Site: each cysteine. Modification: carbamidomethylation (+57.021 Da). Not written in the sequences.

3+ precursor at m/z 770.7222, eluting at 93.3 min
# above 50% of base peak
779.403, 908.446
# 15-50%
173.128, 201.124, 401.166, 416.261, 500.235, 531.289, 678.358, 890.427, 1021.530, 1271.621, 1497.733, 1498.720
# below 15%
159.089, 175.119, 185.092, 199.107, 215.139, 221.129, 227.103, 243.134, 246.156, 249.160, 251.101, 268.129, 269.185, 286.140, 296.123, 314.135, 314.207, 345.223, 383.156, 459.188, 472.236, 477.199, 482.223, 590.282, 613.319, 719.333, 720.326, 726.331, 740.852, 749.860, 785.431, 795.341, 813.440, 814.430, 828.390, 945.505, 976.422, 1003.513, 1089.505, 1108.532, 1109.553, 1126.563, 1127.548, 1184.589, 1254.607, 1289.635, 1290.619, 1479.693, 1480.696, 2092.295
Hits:
1) SLLPSTDVPESYIETFDAVAR, high
Modified residues: none
Elemental formula: C103H160N24O36
Mass error: +0.9 ppm
Explained intensity: 82%
Cleavages seen: 14 of 20
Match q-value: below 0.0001
Source protein: Sorting nexin MVP1 (SMACR_02076, A0A8S8ZVA5)
Organism: Sordaria macrospora
Observed mass: 2309.145 Da
Fragment matches:
- 173.128: a2
- 175.119: y1
- 185.092: int. PS
- 199.107: int. PE-CO
- 201.124: b2
- 215.139: int. IE-CO
- 227.103: int. PE
- 243.134: int. IE
- 246.156: y2
- 251.101: int. SY
- 268.129: int. PST-H2O
- 286.140: int. PST
- 296.123: int. PES-H2O
- 314.135: int. PES
- 314.207: b3
- 345.223: y3
- 401.166: int. PSTD
- 416.261: y4
- 477.199: int. PESY
- 500.235: int. PSTDV
- 531.289: y5
- 590.282: int. PESYI
- 678.358: y6
- 740.852: y13-NH3^2
- 779.403: y7
- 813.440: b8
- 890.427: y8-H2O
- 908.446: y8
- 1003.513: y9-H2O
- 1021.530: y9
- 1126.563: b11
- 1184.589: y10
- 1254.607: y11-NH3
- 1271.621: y11
- 1289.635: b12
- 1479.693: y13-H2O
- 1480.696: y13-NH3
- 1497.733: y13

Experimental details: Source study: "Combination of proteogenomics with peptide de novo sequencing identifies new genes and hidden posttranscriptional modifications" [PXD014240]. Sampled organism(s): Sordaria macrospora. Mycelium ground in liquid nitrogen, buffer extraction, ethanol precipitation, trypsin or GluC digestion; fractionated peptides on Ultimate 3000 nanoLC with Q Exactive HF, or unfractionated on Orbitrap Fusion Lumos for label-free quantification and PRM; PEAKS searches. The sample: strain: R19027 (wild type); genotype: wild type; genome: PRJNA391581; material: mycelium; time: 7 days; medium: BMM liquid medium; method: trypsin digestion, pH 8. The sample was digested using trypsin.